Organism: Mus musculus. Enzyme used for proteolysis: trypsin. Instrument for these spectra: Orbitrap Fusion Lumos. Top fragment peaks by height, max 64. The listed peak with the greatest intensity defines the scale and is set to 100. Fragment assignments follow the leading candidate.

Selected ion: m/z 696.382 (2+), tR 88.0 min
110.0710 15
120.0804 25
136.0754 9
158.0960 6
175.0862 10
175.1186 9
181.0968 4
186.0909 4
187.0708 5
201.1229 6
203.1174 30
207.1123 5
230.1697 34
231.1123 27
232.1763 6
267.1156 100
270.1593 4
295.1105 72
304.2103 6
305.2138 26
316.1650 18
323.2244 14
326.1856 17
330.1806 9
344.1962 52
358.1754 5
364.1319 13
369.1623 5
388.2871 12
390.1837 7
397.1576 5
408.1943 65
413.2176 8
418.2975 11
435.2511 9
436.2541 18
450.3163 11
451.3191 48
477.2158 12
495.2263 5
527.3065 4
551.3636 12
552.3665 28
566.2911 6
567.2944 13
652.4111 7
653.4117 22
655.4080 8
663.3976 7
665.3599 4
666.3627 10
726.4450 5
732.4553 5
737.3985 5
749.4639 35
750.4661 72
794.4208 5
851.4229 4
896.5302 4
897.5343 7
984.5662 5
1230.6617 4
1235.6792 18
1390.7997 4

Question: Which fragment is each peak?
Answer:
y1	451.32
y2	552.37
y3	653.41
y4	750.47
y5	897.53
y6	984.57
b2	295.11
b3	408.19
b4	495.23
y4-H2O	732.46
b2-CH4SO	231.11
b3-CH4SO	344.20
b3-H2O	390.18
b4-H2O	477.22
a2	267.12
int. LS	201.12
Imm-F	120.08
cleaved tag	305.21

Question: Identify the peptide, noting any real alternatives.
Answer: M[Oxidation]FLSFPTTK[TMTpro] (confident)

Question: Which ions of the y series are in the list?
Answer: y1, y2, y3, y4, y5 and y6.

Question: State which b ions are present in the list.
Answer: b2, b3 and b4.

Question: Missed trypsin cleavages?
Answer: None.